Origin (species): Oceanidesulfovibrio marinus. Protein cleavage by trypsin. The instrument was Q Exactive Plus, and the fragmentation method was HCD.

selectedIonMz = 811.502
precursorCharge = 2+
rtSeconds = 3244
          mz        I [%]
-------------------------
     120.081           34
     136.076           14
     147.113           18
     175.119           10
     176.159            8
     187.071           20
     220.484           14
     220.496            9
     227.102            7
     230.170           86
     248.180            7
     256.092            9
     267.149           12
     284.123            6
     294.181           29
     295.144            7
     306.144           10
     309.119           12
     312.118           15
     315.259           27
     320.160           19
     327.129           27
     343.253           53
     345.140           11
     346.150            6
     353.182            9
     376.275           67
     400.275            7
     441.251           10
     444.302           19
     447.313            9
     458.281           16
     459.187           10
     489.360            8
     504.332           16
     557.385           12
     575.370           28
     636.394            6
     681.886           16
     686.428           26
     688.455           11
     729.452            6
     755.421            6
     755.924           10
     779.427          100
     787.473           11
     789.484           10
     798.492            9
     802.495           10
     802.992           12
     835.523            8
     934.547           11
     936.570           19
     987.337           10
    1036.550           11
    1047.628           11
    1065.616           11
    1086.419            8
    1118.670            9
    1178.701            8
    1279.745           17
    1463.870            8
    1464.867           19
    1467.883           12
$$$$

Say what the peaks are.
{"376.275": "y1", "504.332": "y2", "575.370": "y3", "688.455": "y4", "835.523": "y5", "936.570": "y6", "1065.616": "y7", "1178.701": "y8", "1279.745": "y9", "343.253": "b1", "444.302": "b2", "557.385": "b3", "686.428": "b4", "787.473": "b5", "934.547": "b6", "1047.628": "b7", "1118.670": "b8", "315.259": "a1", "802.495": "precursor-H2O(2+)", "802.992": "precursor-NH3(2+)", "120.081": "imm F", "230.170": "cleaved tag"}

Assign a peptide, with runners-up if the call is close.
[TMT6plex]-ITLETFLAQK[TMT6plex]
Est. probability: 0.99

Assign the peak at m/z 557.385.
m/z 557.385 = b3; the first 3 residues (ITL), charge 1+.

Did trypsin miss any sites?
None present.